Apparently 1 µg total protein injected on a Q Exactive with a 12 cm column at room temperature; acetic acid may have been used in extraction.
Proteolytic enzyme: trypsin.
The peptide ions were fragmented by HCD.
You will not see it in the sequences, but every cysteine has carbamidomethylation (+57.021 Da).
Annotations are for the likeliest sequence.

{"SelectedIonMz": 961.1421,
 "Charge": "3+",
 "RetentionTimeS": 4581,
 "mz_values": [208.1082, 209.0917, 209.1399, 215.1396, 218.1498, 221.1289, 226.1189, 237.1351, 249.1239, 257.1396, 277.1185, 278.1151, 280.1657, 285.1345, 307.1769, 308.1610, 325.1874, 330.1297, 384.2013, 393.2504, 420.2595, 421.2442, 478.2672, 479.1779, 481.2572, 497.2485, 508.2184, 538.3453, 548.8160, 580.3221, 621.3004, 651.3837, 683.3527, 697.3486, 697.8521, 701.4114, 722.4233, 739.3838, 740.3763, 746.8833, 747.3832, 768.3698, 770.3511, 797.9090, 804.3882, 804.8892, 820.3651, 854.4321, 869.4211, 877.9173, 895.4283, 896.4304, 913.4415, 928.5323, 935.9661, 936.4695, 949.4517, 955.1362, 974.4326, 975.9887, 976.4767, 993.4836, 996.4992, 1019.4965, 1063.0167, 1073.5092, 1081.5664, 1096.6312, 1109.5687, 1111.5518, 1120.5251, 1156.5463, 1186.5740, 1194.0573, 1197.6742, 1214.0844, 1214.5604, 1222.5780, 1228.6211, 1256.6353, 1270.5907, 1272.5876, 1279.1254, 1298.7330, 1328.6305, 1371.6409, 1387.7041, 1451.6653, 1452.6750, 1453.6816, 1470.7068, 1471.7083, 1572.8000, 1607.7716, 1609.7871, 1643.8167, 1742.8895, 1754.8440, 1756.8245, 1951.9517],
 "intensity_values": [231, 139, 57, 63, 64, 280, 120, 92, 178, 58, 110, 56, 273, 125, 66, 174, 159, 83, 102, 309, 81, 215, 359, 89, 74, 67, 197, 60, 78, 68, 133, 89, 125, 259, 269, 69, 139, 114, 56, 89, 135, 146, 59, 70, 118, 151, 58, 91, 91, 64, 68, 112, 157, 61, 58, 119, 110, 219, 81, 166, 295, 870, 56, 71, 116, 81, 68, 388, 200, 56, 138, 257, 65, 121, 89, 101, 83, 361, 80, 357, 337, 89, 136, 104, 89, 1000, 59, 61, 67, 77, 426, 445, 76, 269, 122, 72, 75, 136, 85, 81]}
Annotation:
m/z 208.1082: b2-H2O
m/z 209.0917: b2-NH3
m/z 209.1399: int. HV-CO
m/z 226.1189: b2
m/z 237.1351: int. HV
m/z 257.1396: int. FH-CO
m/z 278.1151: int. NY
m/z 285.1345: int. FH
m/z 307.1769: b3-H2O
m/z 308.1610: b3-NH3
m/z 325.1874: b3
m/z 384.2013: int. VFH
m/z 420.2595: b4-H2O
m/z 421.2442: b4-NH3
m/z 478.2672: b5-NH3
m/z 481.2572: int. PVFH
m/z 497.2485: y8^2
m/z 508.2184: y4
m/z 580.3221: int. PVFHV
m/z 621.3004: y5
m/z 697.3486: b13-H2O^2
m/z 697.8521: b13-NH3^2
m/z 739.3838: b7-H2O
m/z 746.8833: b14-H2O^2
m/z 747.3832: b14-NH3^2
m/z 768.3698: y6
m/z 797.9090: b15-NH3^2
m/z 804.3882: y13^2
m/z 804.8892: y13^2 13C
m/z 854.4321: b16-H2O^2
m/z 869.4211: y14-NH3^2
m/z 877.9173: y14^2
m/z 896.4304: y7
m/z 913.4415: b9-H2O
m/z 935.9661: b17-H2O^2
m/z 936.4695: b17-H2O^2 13C
m/z 955.1362: precursor-H2O^3
m/z 975.9887: y16^2
m/z 993.4836: y8
m/z 1019.4965: y17^2
m/z 1063.0167: y18^2
m/z 1109.5687: b11-H2O
m/z 1120.5251: y19^2
m/z 1156.5463: y9
m/z 1194.0573: y20^2
m/z 1222.5780: y21^2
m/z 1256.6353: b12-H2O
m/z 1270.5907: y10
m/z 1279.1254: y22^2
m/z 1328.6305: y23^2
m/z 1371.6409: y11
m/z 1452.6750: y12-H2O
m/z 1453.6816: y12-NH3
m/z 1470.7068: y12
m/z 1471.7083: y12 13C
m/z 1607.7716: y13
m/z 1754.8440: y14
Interpretation: QPVLGFDSSPVFHVTNYPQFLSMDR
Est. probability: 99%
PTMs: none
Chemical formula: C132H193N33O38S
Monoisotopic mass: 2880.3905 Da
Bond coverage: 19 of 24
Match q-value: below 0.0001
Order taken from the database: Q1-P2, P10-V11, S22-R25